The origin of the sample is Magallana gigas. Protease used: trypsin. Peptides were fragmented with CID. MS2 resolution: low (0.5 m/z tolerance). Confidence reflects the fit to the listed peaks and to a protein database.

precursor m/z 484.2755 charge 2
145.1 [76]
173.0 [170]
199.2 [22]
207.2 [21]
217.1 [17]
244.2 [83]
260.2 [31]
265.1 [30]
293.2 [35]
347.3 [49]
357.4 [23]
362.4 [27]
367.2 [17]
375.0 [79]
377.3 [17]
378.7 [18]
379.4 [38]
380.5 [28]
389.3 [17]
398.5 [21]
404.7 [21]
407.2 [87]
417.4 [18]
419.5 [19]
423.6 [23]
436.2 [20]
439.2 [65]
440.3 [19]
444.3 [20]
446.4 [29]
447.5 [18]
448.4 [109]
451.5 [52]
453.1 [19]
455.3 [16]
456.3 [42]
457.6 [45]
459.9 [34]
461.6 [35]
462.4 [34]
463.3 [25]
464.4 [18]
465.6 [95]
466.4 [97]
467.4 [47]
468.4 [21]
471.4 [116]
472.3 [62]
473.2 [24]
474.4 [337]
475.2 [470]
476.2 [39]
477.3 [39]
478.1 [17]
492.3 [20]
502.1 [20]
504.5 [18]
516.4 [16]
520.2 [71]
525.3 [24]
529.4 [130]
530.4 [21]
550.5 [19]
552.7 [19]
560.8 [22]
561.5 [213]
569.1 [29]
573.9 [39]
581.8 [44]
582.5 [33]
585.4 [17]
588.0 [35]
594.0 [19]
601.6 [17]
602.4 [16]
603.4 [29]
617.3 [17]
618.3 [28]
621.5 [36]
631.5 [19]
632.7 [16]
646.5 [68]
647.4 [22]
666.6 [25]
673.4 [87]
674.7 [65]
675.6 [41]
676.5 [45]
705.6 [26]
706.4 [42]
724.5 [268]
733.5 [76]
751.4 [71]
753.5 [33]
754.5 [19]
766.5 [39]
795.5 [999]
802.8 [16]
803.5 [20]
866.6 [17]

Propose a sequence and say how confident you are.
TAAYITSIK
Match probability: 99%
Competing matches: n/a

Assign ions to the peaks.
a2 (145.1) | b2 (173.0) | b3 (244.2) | y2 (260.2) | y3 (347.3) | b4 (407.2) | y4 (448.4) | parent-H2O²⁺ (475.2) | b5 (520.2) | y5 (561.5) | b6-H2O (603.4) | b6 (621.5) | y6-H2O (706.4) | y6 (724.5) | y7 (795.5) | b8-H2O (803.5)

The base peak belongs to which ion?
m/z 795.5 is y7: the last 7 residues (AYITSIK), charge 1+.

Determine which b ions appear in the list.
b2, b3, b4, b5 and b6.